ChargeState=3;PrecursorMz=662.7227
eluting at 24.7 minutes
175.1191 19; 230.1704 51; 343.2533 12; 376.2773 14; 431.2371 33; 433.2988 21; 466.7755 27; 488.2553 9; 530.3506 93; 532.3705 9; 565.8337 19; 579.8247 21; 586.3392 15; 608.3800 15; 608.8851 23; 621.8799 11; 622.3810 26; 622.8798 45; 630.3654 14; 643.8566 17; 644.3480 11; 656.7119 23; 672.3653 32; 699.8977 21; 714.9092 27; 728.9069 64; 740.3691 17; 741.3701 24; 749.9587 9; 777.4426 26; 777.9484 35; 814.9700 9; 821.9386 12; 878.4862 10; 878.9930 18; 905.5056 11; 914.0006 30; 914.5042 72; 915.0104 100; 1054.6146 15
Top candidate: (tmt)-EESK(tmt)PEQGLPGK(tmt) [confident]
Mods: a TMT 6/10/11-plex tag on the N-terminus, a TMT 6/10/11-plex tag on K4 and a TMT 6/10/11-plex tag on K12; Molecular formula: C79[13C]12H151N18[15N]3O27; Share of listed intensity explained: 43%; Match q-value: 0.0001; Protein match: phosphatidate phosphatase (Lpin1, A6HAS6); Protein positions: 649-660
Labelled peaks: 530.35 [y3], 728.91 [b9 2+], 230.17 [whole tag], 777.95 [b10 2+ isotope], 672.37 [b8 2+], 466.78 [b4 2+], 777.44 [b10 2+], 656.71 [prec-H2O 3+], 579.82 [b6 2+], 433.30 [y2], 643.86 [b7 2+], 1054.61 [y8], 376.28 [y1], 749.96 [y10 2+], 488.26 [b2]

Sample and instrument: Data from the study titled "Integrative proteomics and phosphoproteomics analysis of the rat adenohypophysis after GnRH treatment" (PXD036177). The specimen is from Rattus norvegicus. Proteins were proteolysed with trypsin. How were the spectra acquired? On Q Exactive HF, using HCD.